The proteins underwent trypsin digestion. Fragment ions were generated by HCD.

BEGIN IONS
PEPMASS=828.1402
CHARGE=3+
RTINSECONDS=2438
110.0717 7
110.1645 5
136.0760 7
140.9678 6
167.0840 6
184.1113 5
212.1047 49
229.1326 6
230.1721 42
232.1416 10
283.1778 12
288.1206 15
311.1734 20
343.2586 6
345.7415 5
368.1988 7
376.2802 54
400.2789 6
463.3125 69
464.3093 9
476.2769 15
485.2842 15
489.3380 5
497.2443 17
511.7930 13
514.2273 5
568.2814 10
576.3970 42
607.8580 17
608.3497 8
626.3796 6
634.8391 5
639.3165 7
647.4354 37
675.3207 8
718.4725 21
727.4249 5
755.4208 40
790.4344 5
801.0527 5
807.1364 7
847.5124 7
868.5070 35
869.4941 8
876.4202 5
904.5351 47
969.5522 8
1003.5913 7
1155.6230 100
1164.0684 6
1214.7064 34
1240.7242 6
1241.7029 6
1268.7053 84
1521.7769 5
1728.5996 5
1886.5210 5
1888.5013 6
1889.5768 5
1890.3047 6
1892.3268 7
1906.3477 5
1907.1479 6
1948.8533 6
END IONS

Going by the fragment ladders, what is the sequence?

The precursor appears at m/z 828.1402 with charge 3+; its neutral mass is 2481.399 Da.

y ions: C-terminus first, starting mass water plus a proton (19.018):
y1 376.2802: +357.2624 = K(+229.16)
y2 463.3125: +87.0323 = S
y3 576.3970: +113.0845 = L/I
y4 647.4354: +71.0384 = A
y5 718.4725: +71.0371 = A
y6 847.5124: +129.0399 = E
y7 904.5351: +57.0227 = G
y(n) 1214.7064: +310.1713 = a gap of unknown composition
Subtract the last y ion from the whole peptide (MH+): 1267.70 = a gap of unknown composition

b ladder, starting at 1.007 for a proton, read from the N-terminus:
b1 343.2586: +342.2513 = L/I with the terminal +229.16
b2 400.2789: +57.0203 = G
b4 626.3796: +226.1007 = a gap, perhaps E + P
b5 755.4208: +129.0412 = E
b6 868.5070: +113.0862 = L/I
b7 969.5522: +101.0452 = T
b(n) 1155.6230: +186.0708 = a gap, perhaps W, or A + D, or E + G
b(n) 1268.7053: +113.0823 = L/I

These singly charged ions give only part of the sequence: (+229.16)-LG[226.1007]ELT[186.0708]L[310.1713]GEAALSK(+229.16). L is written for L/I.

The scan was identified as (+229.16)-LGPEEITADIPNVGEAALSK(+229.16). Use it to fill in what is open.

PE weighs 226.095, for the gap of 226.1007.
AD weighs 186.064, for the gap of 186.0708.
PNV weighs 310.164, for the gap of 310.1713.
Its calculated mass is 2481.373 Da, and the precursor gives 2481.399.

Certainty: firm
Explained peaks:
m/z 376.2802: y1 +K(+229.16)
m/z 463.3125: y2 +S
m/z 576.3970: y3 +L
m/z 647.4354: y4 +A
m/z 718.4725: y5 +A
m/z 847.5124: y6 +E
m/z 904.5351: y7 +G
m/z 1214.7064: y10 +PNV
m/z 607.8580: y10(2+)
m/z 343.2586: b1 +(+229.16)-L
m/z 400.2789: b2 +G
m/z 626.3796: b4 +PE
m/z 755.4208: b5 +E
m/z 868.5070: b6 +I
m/z 969.5522: b7 +T
m/z 1155.6230: b9 +AD
m/z 1268.7053: b10 +I
m/z 727.4249: a5
m/z 1241.7029: p(2+)
m/z 184.1113: int(PN-CO)
m/z 212.1047: int(PN)
m/z 288.1206: int(TAD)
m/z 311.1734: int(PNV)
m/z 368.1988: int(PNVG)
m/z 568.2814: int(PNVGEA)
m/z 230.1721: cleaved tag